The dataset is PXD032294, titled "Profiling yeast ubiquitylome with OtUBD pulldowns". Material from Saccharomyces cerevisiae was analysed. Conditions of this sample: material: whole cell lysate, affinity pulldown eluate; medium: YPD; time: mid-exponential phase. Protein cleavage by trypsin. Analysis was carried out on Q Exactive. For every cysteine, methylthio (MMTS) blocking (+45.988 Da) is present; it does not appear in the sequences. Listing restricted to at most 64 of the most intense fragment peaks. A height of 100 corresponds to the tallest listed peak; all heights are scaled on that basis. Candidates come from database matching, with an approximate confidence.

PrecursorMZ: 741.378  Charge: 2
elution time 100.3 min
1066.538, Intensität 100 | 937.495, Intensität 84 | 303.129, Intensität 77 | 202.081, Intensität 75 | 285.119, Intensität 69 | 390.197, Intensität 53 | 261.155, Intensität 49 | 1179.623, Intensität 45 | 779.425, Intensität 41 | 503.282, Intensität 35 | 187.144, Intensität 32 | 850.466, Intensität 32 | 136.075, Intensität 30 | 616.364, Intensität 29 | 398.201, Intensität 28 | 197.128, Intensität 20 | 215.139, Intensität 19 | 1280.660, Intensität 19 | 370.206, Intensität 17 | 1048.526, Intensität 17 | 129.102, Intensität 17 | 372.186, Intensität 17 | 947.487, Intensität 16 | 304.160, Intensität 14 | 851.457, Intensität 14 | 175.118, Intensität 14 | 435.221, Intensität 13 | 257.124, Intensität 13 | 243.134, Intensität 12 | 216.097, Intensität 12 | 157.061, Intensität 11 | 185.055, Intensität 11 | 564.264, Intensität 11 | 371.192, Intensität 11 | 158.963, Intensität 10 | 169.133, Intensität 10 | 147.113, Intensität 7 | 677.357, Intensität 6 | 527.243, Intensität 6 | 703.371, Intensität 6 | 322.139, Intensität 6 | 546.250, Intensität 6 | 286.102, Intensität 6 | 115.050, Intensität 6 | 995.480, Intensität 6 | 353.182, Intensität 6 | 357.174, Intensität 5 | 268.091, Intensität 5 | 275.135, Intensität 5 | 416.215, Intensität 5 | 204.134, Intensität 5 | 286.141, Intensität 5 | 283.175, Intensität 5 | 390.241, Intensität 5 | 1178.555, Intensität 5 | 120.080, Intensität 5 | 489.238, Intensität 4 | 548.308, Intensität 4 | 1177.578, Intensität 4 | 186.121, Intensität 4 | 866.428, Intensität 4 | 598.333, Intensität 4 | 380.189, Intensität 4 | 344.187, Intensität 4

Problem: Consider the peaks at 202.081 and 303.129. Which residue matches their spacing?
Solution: That is a gap of 101.048, so it matches threonine (T) (residue mass 101.048).

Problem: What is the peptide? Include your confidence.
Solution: SNTLESAYLIEGGK (prob. 0.99)

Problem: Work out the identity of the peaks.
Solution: 115.050 is int(GG) | 129.102 is y1-H2O | 136.075 is imm. Y | 147.113 is y1 | 185.055 is b2-NH3 | 186.121 is y2-H2O | 187.144 is int(TL-CO) | 197.128 is int(TL-H2O) | 202.081 is b2 | 204.134 is y2 | 215.139 is int(TL) | 216.097 is int(NT) | 243.134 is int(LE) | 261.155 is y3 | 275.135 is a3 | 285.119 is b3-H2O | 286.102 is b3-NH3 | 303.129 is b3 | 322.139 is int(SAY) | 357.174 is int(IEGG) | 372.186 is y4-H2O | 390.197 is y4 | 390.241 is int(YLI) | 398.201 is b4-H2O | 416.215 is b4 | 435.221 is int(SAYL) | 503.282 is y5 | 527.243 is b5-H2O | 616.364 is y6 | 779.425 is y7 | 850.466 is y8 | 937.495 is y9 | 1048.526 is y10-H2O | 1066.538 is y10 | 1179.623 is y11 | 1280.660 is y12

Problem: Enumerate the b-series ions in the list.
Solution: b2, b3 and b4.

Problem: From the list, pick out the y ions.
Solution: y1, y2, y3, y4, y5, y6, y7, y8, y9, y10, y11 and y12.